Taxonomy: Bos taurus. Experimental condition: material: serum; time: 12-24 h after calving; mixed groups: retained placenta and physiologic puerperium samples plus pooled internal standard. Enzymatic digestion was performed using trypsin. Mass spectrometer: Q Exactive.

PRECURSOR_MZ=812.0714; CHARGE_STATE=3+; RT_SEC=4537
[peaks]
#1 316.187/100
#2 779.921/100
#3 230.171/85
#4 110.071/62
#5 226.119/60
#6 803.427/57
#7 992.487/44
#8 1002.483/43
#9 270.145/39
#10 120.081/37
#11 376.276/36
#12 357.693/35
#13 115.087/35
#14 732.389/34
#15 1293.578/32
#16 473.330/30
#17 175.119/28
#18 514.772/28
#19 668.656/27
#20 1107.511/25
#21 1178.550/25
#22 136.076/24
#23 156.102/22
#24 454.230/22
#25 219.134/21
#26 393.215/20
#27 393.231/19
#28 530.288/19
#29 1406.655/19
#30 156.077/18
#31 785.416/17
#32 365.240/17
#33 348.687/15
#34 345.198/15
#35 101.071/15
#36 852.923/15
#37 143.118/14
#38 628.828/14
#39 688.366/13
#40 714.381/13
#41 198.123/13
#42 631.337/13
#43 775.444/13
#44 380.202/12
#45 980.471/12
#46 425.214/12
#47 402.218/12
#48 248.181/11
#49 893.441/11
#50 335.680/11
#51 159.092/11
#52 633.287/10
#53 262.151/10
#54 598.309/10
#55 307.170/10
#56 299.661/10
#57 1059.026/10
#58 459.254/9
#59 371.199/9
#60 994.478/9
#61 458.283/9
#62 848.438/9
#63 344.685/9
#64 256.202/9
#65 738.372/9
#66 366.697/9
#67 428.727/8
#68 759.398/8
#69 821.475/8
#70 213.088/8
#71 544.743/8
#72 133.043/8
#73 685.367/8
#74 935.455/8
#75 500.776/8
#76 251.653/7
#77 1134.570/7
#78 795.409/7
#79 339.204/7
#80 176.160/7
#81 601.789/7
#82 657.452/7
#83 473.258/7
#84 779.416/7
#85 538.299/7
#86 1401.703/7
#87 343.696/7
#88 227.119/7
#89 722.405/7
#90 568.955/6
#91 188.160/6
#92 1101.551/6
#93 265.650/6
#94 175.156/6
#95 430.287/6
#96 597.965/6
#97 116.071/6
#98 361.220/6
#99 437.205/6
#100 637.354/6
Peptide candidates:
* [TMT6plex]-YHTTAPQLDADGSYFLYSR, 99%
Calculated mass: 2433.1804 Da; Share of listed intensity explained: 47%; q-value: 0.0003; Neutral mass: 2433.192 Da; Residues whose order the peaks leave open: P6-Q7
Peak labels:
| m/z | ion |
|---|---|
| 101.07 | Imm-Q |
| 110.07 | Imm-H |
| 120.08 | Imm-F |
| 136.08 | Imm-Y |
| 175.12 | y1 |
| 230.17 | whole tag |
| 262.15 | y2 |
| 265.65 | b2²⁺ |
| 270.15 | internal-TAP |
| 307.17 | b3-H2O²⁺ |
| 339.20 | internal-PQL |
| 357.69 | b4-H2O²⁺ |
| 365.24 | a1 |
| 366.70 | b4²⁺ |
| 393.22 | b5-H2O²⁺ |
| 393.23 | b1 |
| 402.22 | b5²⁺ |
| 425.21 | y3 |
| 454.23 | internal-PQLD |
| 514.77 | b7²⁺ |
| 530.29 | b2 |
| 538.30 | y4 |
| 628.83 | b9²⁺ |
| 631.34 | b3 |
| 685.37 | y5 |
| 714.38 | b4-H2O |
| 732.39 | b4 |
| 785.42 | b5-H2O |
| 803.43 | b5 |
| 848.44 | y6 |
| 935.46 | y7 |
| 992.49 | y8 |
| 1107.51 | y9 |
| 1178.55 | y10 |
| 1293.58 | y11 |
| 1406.66 | y12 |